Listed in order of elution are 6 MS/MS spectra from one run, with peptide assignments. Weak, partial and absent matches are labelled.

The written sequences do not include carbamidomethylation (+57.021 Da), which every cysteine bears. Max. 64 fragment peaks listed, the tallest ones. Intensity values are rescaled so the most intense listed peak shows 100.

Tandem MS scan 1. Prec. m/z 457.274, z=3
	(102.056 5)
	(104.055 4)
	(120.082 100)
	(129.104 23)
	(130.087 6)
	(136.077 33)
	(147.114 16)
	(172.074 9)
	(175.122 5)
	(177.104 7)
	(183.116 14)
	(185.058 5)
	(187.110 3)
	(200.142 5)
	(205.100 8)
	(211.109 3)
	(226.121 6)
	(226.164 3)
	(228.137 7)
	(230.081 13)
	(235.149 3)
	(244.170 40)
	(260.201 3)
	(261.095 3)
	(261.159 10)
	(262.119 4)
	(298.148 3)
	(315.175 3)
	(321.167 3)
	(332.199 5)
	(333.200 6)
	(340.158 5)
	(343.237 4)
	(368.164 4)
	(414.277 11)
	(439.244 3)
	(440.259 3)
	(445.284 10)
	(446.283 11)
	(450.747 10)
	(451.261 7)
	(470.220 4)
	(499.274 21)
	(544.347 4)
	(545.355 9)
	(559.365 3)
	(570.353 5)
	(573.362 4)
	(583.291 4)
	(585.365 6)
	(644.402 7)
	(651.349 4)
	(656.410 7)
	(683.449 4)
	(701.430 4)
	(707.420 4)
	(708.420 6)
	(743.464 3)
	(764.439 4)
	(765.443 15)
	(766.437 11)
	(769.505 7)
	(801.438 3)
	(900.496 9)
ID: QVEMILNKPGLK 90%
Fragment matches: [(147.11, "y1 +K"), (260.20, "y2 +L"), (414.28, "y4 +PG"), (656.41, "y6 +NK"), (769.51, "y7 +L"), (228.14, "b2 +QV"), (129.10, "y1-18"), (130.09, "y1-17"), (211.11, "b2-17"), (340.16, "b3-17"), (583.29, "b5-18"), (200.14, "a2"), (102.06, "imm(E)"), (104.06, "imm(M)")]

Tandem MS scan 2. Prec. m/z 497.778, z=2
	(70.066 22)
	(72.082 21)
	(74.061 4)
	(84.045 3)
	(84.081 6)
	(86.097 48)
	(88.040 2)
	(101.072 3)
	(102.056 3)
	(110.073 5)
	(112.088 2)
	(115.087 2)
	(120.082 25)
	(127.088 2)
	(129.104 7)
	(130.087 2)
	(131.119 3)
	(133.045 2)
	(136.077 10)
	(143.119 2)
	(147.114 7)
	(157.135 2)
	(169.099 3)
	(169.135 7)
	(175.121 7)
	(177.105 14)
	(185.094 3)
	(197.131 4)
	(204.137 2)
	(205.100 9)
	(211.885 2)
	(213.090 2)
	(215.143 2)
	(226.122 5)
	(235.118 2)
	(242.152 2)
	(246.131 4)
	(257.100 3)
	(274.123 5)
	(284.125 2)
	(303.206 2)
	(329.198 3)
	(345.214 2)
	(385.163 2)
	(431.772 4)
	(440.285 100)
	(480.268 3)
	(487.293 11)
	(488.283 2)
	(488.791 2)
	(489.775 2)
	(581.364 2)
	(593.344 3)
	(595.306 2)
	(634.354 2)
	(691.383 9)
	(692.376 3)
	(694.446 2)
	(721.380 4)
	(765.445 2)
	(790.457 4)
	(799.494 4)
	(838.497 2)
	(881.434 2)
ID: GFVGFPSVGK 90%
Fragment matches: [(147.11, "y1 +K"), (204.14, "y2 +G"), (303.21, "y3 +V"), (487.29, "y5 +PS"), (634.35, "y6 +F"), (691.38, "y7 +G"), (790.46, "y8 +V"), (205.10, "b2 +GF"), (129.10, "y1-18"), (130.09, "y1-17"), (177.11, "a2"), (70.07, "imm(P)"), (72.08, "imm(V)"), (84.08, "imm(K-17)"), (120.08, "imm(F)")]

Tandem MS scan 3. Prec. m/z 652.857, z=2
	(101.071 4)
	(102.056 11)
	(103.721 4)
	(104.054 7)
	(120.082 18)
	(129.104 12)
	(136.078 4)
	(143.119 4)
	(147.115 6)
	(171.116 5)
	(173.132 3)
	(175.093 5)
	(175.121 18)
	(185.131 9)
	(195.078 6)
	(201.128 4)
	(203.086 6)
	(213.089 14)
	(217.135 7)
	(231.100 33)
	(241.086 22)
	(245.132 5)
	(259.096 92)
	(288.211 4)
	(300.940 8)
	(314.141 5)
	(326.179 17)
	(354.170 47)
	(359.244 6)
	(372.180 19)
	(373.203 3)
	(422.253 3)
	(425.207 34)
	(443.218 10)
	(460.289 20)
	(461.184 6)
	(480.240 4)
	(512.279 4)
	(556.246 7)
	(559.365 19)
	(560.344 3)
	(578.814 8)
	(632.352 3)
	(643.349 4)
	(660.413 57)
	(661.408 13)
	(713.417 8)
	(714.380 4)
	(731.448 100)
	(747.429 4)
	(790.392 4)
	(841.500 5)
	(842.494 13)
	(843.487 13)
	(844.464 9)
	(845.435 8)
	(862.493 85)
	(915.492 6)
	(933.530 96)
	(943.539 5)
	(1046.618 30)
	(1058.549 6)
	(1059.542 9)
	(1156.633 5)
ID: EEIAMATVTALR 99%
Fragment matches: [(175.12, "y1 +R"), (288.21, "y2 +L"), (359.24, "y3 +A"), (460.29, "y4 +T"), (559.37, "y5 +V"), (660.41, "y6 +T"), (731.45, "y7 +A"), (862.49, "y8 +M"), (933.53, "y9 +A"), (1046.62, "y10 +I"), (259.10, "b2 +EE"), (372.18, "b3 +I"), (443.22, "b4 +A"), (241.09, "b2-18"), (354.17, "b3-18"), (425.21, "b4-18"), (556.25, "b5-18"), (102.06, "a1"), (231.10, "a2"), (173.13, "int TV-28"), (175.09, "int AM-28"), (185.13, "int IA"), (201.13, "int TV"), (203.09, "int AM"), (104.05, "imm(M)")]

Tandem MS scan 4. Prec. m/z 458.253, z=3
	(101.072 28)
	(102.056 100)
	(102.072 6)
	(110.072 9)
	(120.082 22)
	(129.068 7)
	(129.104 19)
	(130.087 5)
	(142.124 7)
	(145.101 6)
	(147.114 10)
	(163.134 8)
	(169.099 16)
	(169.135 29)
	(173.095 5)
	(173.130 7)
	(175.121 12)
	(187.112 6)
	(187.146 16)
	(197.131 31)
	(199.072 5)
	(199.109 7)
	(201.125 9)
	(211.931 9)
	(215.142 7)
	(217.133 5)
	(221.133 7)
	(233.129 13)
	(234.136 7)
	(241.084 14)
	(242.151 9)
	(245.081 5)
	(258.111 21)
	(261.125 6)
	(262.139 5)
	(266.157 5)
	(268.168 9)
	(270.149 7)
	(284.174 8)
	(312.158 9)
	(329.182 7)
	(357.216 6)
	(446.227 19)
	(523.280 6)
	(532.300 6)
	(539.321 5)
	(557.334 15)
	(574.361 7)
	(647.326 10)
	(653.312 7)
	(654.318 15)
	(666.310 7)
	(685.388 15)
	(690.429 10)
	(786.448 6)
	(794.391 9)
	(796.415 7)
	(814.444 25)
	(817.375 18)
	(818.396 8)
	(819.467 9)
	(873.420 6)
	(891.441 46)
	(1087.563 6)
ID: ITAPVPFDFTHK 99%
Fragment matches: [(147.11, "y1 +K"), (284.17, "y2 +H"), (532.30, "y4 +FT"), (647.33, "y5 +D"), (794.39, "y6 +F"), (891.44, "y7 +P"), (446.23, "y7(2+)"), (1087.56, "y9 +PV"), (215.14, "b2 +IT"), (129.10, "y1-18"), (130.09, "y1-17"), (873.42, "y7-18"), (197.13, "b2-18"), (268.17, "b3-18"), (187.15, "a2"), (270.15, "int TAP"), (110.07, "imm(H)"), (120.08, "imm(F)")]

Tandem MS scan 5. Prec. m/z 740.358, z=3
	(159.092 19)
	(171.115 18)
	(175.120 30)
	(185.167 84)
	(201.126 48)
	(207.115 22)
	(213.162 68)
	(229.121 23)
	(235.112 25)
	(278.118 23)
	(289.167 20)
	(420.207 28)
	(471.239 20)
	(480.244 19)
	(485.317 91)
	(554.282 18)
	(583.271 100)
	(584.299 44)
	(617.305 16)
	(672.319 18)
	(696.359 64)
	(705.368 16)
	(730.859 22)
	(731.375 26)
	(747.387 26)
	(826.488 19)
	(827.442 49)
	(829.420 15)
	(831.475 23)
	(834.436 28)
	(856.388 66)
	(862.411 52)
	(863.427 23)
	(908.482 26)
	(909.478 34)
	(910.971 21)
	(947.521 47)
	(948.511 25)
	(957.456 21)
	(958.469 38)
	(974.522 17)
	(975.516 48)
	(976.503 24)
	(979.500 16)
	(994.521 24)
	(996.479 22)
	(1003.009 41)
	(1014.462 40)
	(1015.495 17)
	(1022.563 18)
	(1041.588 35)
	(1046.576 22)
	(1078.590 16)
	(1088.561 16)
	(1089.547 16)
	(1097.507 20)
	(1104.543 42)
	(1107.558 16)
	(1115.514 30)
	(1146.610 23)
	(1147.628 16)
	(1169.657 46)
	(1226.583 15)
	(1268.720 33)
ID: GYIHLYDLETGTCIYMNR 99%
Fragment matches: [(175.12, "y1 +R"), (289.17, "y2 +N"), (420.21, "y3 +M"), (583.27, "y4 +Y"), (696.36, "y5 +I"), (856.39, "y6 +C"), (1014.46, "y8 +GT"), (1115.51, "y9 +T"), (471.24, "b4"), (747.39, "b6 +LY"), (862.41, "b7 +D"), (975.52, "b8 +L"), (1104.54, "b9 +E"), (1097.51, "y9-18")]

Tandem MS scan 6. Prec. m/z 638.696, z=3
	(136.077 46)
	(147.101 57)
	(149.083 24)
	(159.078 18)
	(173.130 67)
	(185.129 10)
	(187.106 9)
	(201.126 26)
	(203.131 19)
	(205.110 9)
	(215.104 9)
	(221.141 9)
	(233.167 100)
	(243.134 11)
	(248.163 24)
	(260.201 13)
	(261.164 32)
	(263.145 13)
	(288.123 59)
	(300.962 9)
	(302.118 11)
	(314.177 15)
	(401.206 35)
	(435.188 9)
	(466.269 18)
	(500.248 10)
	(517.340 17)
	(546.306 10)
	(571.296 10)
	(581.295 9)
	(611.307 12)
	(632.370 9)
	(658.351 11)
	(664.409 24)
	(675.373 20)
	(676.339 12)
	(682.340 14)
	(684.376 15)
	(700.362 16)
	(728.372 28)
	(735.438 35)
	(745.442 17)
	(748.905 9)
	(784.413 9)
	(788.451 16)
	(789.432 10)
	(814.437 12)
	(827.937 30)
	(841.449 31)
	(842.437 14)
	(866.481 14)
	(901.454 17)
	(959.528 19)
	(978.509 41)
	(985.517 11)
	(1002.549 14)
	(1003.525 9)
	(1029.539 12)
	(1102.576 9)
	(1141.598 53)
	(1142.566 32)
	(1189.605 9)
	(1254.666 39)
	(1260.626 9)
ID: SLADELALVDVLEDK[Carbamyl]LK 25%; alternatively SLADELALVDVLEDKLK[Carbamyl] 10%; alternatively other 65%
Fragment matches (top candidate): [(260.20, "y2 +LK"), (675.37, "y5 +EDK[Carbamyl]"), (788.45, "y6 +L"), (1002.55, "y8 +DV"), (201.13, "b2 +SL"), (700.36, "b7"), (827.94, "b15(2+)"), (658.35, "y5-17"), (985.52, "y8-17"), (611.31, "b6-18"), (682.34, "b7-18"), (173.13, "a2")]

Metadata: Sample source (organism): Homo sapiens. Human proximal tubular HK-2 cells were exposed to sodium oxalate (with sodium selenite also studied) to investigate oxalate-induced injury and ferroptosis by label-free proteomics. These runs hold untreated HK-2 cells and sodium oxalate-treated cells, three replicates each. Sample conditions: strain: HK-2; material: cells. The peptides result from digestion with trypsin. MS2 spectra: HCD, acquired on Q Exactive.